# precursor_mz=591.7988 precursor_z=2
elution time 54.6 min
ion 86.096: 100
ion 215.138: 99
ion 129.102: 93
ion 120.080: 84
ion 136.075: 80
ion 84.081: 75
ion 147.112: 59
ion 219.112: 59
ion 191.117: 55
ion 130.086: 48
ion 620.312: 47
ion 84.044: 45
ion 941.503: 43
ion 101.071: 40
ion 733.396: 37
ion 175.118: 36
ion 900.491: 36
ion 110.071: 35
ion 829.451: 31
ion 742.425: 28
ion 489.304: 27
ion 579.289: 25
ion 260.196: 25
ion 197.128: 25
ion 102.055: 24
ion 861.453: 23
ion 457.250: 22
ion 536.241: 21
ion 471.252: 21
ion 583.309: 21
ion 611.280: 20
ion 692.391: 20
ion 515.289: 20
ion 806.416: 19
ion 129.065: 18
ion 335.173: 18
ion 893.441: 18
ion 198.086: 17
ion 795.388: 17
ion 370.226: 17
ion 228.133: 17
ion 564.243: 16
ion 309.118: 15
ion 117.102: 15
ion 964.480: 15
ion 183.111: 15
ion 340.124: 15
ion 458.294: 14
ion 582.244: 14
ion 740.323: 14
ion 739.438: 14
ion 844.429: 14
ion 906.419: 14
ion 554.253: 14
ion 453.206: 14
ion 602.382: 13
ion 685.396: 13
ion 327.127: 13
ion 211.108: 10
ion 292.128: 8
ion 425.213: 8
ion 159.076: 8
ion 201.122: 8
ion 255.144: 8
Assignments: 86.096 -> Imm-L/I; 136.075 -> Imm-Y; 620.312 -> y5+; 84.044 -> Imm-Q-NH3; 101.071 -> Imm-Q; 733.396 -> y6+; 175.118 -> y1+; 861.453 -> y7+; 457.250 -> y4+; 844.429 -> y7-NH3+; 159.076 -> b2+; 255.144 -> y2-NH3+
Putative peptide: TGYQLYGQPR [99%]
Formula: C53H79N15O16; Theoretical neutral mass: 1181.5829 Da; Matched intensity: 25%; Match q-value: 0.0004; Protein's organism: Mytilus edulis; Order not shown by the fragments: T1-G2, G7-P9
Looks chimeric with: EISDHITQLK, 2+, precursor 592.32. Ions: 147.112 -> y1+; 260.196 -> y2+; 489.304 -> y4+; 602.382 -> y5+; 739.438 -> y6+; 941.503 -> y8+

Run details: Taxon: Mytilus edulis. Sample conditions: material: digestive gland mitochondria; extract: phosphoprotein enrichment; treatment: normoxic control. Proteins were proteolysed with trypsin. The spectra were recorded on Q Exactive.